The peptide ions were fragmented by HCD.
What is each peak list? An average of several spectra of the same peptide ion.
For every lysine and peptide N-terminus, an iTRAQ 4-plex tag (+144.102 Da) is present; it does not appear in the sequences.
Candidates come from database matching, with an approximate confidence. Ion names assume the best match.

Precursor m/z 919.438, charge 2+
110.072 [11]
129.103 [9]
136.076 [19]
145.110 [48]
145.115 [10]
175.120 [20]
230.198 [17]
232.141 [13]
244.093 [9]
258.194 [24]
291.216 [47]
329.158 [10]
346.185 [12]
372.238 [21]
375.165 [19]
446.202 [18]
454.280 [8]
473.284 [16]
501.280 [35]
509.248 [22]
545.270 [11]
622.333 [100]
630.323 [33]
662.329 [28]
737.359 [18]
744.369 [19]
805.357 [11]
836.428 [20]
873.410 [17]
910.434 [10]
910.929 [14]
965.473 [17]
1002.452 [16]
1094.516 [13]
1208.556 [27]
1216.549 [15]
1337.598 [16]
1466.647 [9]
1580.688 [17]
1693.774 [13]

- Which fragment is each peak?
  {"y1 +R": 175.120, "y2 +G": 232.141, "y3 +N": 346.185, "y4 +Y": 509.248, "y5 +I": 622.333, "y6 +D": 737.359, "y7 +V": 836.428, "y8 +E": 965.473, "y9 +E": 1094.516, "y10 +N": 1208.556, "y11 +E": 1337.598, "y12 +E": 1466.647, "y13 +N": 1580.688, "b1 +L": 258.194, "b2 +N": 372.238, "b3 +E": 501.280, "b4 +E": 630.323, "b5 +N": 744.369, "b6 +E": 873.410, "b7 +E": 1002.452, "b9 +VD": 1216.549, "y3-NH3": 329.158, "a1": 230.198, "a3": 473.284, "precursor-H2O++": 910.434, "precursor-NH3++": 910.929, "NE internal": 244.093, "Imm-Y": 136.076, "cleaved tag": 145.110}

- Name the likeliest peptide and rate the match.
  LNEENEEVDIYNGR [confident]

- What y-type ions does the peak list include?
  y1, y2, y3, y4, y5, y6, y7, y8, y9, y10, y11, y12 and y13.

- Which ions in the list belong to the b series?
  b1, b2, b3, b4, b5, b6, b7 and b9.

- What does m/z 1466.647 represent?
  The signal at m/z 1466.647 corresponds to y12, namely the last 12 residues (EENEEVDIYNGR), charge 1+.